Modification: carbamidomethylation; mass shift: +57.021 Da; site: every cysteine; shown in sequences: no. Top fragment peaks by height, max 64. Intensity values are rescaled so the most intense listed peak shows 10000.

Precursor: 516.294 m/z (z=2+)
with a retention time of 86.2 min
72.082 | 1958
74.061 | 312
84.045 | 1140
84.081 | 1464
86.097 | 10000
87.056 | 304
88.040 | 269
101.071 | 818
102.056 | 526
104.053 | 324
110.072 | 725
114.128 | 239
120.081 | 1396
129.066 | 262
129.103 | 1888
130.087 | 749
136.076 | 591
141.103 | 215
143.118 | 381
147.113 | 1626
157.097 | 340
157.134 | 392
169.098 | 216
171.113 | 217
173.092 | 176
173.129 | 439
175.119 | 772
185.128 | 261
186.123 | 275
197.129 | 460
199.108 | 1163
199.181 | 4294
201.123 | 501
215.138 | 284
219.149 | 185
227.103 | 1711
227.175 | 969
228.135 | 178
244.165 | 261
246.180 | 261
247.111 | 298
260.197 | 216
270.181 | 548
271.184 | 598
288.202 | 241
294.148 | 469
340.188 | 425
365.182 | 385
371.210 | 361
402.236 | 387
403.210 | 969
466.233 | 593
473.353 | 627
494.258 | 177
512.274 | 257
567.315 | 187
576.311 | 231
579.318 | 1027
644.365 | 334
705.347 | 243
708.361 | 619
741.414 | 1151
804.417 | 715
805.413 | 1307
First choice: IIPEITAM[Oxidation]K
How sure: confident, 99%
Calculated mass: 1030.5733 Da
Species: Homo sapiens
Observed mass: 1030.573 Da
Annotation:
- immonium L/I, 86.097
- a2, 199.181
- y1-H2O, 129.103
- internal-PE, 227.103
- y1, 147.113
- immonium K-NH3, 84.081
- y7, 805.413
- internal-PE-CO, 199.108
- y7-CH4SO, 741.414
- immonium E-H2O, 84.045
- y5, 579.318
- y7++, 403.210
- b2, 227.175
- y1-NH3, 130.087
- y6, 708.361
- y4, 466.233
- immonium E, 102.056
- y2, 294.148
- internal-IT-H2O, 197.129
- internal-IPE, 340.188
- y4-CH4SO, 402.236
- y3, 365.182
- y7-CH4SO++, 371.210
- y6-CH4SO, 644.365
- immonium M, 104.053
- immonium T, 74.061
- internal-IT, 215.138
- internal-PEITA, 512.274
- internal-TA, 173.092

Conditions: The analysed material came from Homo sapiens. Recorded for this sample: material: cell line; strain: JHOS2. Proteins were cut into peptides with trypsin. The spectra were recorded with HCD fragmentation.